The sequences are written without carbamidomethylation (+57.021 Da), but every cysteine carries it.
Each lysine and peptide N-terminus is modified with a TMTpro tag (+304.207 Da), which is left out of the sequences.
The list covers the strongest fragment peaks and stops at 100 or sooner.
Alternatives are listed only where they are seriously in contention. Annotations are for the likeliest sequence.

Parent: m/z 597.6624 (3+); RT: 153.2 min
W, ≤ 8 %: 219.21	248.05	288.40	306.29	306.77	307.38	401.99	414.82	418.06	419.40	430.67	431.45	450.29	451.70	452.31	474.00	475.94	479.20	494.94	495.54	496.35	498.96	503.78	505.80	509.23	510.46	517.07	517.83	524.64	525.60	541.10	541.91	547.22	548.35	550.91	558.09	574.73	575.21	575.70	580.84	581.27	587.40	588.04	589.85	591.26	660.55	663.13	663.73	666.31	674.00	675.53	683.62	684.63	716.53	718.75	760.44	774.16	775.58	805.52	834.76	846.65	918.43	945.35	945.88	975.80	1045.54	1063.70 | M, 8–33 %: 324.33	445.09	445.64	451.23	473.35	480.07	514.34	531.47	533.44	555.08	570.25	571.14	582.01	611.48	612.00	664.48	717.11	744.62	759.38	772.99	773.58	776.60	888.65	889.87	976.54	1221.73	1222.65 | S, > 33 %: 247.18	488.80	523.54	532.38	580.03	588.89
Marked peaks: 247.18 -> y2 | 473.35 -> y4 | 555.08 -> b6^2 | 570.25 -> y5 | 611.48 -> b7^2 | 683.62 -> y6 | 684.63 -> y6 isotope | 759.38 -> b4 | 760.44 -> b4 isotope | 772.99 -> b10^2 | 846.65 -> y7 | 1221.73 -> b7 | 1222.65 -> b7 isotope
Leading candidate: VEPEWYIPIIPM [very likely]
Chemical formula: C81[13C]7H132N14[15N]2O21S; Theoretical neutral mass: 1789.9649 Da; Precursor mass error: +0.3 ppm; Share of listed intensity explained: 18%; Bonds covered: 6 of 11; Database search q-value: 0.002; Neutral mass: 1789.965 Da; Peptide ends: one end was not made by the enzyme; Residues the ladder does not order: V1-E4, P11-M12

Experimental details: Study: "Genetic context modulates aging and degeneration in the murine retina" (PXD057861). The biological material was derived from Mus musculus. Conditions of this sample: material: retina; mixed conditions: nine mouse strains at 4, 12 and 18 months, both sexes, plus pooled carrier channel. enzyme=trypsin. The instrument in this experiment was Orbitrap Eclipse; ions were fragmented by CID. Low-resolution MS/MS; allow 0.5 m/z on fragment masses.